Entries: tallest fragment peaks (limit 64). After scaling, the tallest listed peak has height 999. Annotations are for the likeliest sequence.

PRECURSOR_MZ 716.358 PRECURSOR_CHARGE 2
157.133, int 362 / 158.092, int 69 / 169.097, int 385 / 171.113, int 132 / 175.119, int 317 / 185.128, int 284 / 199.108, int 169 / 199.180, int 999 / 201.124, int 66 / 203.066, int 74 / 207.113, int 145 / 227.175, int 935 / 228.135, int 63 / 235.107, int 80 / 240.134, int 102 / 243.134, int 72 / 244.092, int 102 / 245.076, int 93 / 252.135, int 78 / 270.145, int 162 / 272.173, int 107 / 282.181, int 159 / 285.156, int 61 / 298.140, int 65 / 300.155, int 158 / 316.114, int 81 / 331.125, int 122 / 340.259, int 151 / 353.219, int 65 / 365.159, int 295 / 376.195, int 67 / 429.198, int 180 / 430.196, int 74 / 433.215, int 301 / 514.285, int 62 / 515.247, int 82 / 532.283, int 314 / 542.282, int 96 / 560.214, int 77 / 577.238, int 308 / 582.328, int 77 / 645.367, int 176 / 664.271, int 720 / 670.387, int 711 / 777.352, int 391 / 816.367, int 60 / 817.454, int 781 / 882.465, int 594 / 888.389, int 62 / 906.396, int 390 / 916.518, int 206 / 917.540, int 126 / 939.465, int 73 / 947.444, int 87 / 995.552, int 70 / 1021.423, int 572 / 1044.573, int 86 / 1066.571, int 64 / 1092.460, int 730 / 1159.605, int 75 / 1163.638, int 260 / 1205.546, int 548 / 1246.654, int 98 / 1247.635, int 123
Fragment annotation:
- y1, 175.119
- y3, 365.159
- y5, 577.238
- y6, 664.271
- y7, 777.352
- y8, 906.396
- y9, 1021.423
- y10, 1092.460
- y11, 1205.546
- b2, 227.175
- b3, 340.259
- y1-NH3, 158.092
- y5-NH3, 560.214
- y8-H2O, 888.389
- a2, 199.180
- int IA-CO, 157.133
- int IA, 185.128
- int IS, 201.124
- int DS, 203.066
- int EI, 243.134
- int DE, 245.076
- int IAD, 300.155
- int ADE, 316.114
- int IADE, 429.198
Putative peptide: LIIADEISPDSCR (confidence 99%)
Modified residues: none
Elemental formula: C60H102N16O22S
Theoretical neutral mass: 1430.7075 Da
Explained intensity: 54%
Bonds covered: 9 of 12
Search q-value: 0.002
From protein: Phosphoribosylaminoimidazole-succinocarboxamide synthase (purC, Q5LS81)
Residues: 191-203
Order taken from the database: P9-D10, S11-C12

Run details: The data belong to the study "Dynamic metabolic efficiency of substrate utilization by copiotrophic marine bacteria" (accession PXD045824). The study's record names Alteromonas macleodii and Ruegeria pomeroyi DSS-3. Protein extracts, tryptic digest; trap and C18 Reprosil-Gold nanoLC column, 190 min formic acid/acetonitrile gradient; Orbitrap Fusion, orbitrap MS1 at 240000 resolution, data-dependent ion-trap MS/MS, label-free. Conditions of this sample: strain: DSS-3; material: cells; medium: acetate. Peptides were produced with trypsin as the protease. Instrument of acquisition: Orbitrap Fusion.